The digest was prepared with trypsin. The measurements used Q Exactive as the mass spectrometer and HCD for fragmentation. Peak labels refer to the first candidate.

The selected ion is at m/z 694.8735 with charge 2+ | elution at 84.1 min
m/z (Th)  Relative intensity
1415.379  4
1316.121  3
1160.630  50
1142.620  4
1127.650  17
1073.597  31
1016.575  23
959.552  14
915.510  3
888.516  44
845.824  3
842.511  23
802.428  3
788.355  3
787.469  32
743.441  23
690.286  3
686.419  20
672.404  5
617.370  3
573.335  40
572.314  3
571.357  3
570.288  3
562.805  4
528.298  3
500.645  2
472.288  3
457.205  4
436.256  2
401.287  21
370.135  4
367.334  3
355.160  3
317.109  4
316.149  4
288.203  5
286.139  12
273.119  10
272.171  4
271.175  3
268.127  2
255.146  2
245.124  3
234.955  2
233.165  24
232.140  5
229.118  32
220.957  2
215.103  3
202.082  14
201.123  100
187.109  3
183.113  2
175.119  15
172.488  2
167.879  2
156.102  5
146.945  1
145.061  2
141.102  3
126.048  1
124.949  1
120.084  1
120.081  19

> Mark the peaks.
201.123 [a2]; 1160.630 [y12]; 888.516 [y8]; 573.335 [y5]; 229.118 [b2]; 787.469 [y7]; 1073.597 [y11]; 1016.575 [y10]; 401.287 [y3]; 686.419 [y6]; 175.119 [y1]; 959.552 [y9]; 202.082 [internal SGG]; 286.139 [internal LGD]; 273.119 [internal SGGA]; 288.203 [y2]; 316.149 [b3]; 1142.620 [y12-18]; 271.175 [y2-17]; 528.298 [y11-18^2]; 355.160 [b4-18]; 145.061 [internal SG]

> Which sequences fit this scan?
DISGGATTLGDLLR
Confidence: 0.99